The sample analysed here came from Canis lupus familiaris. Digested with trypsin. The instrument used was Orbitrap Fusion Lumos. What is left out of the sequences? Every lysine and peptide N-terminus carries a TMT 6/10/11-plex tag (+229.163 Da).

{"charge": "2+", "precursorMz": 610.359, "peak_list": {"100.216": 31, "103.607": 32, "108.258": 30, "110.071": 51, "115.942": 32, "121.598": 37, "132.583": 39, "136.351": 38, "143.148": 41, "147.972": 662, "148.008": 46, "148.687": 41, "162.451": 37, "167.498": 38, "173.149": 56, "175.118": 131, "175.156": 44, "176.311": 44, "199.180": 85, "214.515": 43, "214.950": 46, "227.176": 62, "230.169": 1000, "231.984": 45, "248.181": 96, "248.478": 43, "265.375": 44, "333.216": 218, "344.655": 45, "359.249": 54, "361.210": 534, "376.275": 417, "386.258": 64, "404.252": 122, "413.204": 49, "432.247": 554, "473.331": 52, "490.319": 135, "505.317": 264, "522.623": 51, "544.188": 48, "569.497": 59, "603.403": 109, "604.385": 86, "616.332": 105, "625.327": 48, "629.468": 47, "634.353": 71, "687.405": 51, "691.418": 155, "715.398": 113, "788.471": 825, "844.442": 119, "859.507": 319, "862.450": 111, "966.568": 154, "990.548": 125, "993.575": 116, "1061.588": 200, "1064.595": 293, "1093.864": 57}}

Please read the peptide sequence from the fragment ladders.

For the precursor at m/z 610.359 in charge state 2+, the neutral mass is 1218.703 Da.

y ladder, starting at 19.018 for water plus a proton, read from the C-terminus:
y1 376.275: +357.257 = K(+229.16)
y2 505.317: +129.042 = E
y3 604.385: +99.068 = V
y4 691.418: +87.033 = S
y5 788.471: +97.053 = P
y6 859.507: +71.036 = A
Step from the final y ion to the whole peptide (MH+): 360.20 = M with the terminal +229.16

b series, read from the N-terminus, beginning at a proton (1.007):
b1 361.210: +360.203 = M with the terminal +229.16
b2 432.247: +71.037 = A
b4 616.332: +184.085 = a gap that could be P + S
b5 715.398: +99.066 = V
b6 844.442: +129.044 = E
MH+ - H2O - last b ion: 357.26 = K(+229.16)

Peptide matched to the spectrum: MAPSVEK, computed mass 1218.705 Da.

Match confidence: 99%
Annotation: {"230.169": "intact tag", "788.471": "y5", "432.247": "b2", "361.210": "b1", "376.275": "y1", "859.507": "y6", "505.317": "y2", "333.216": "a1", "691.418": "y4", "404.252": "a2", "844.442": "b6", "715.398": "b5", "616.332": "b4", "604.385": "y3", "359.249": "y1-NH3", "687.405": "a5", "413.204": "int PSVE"}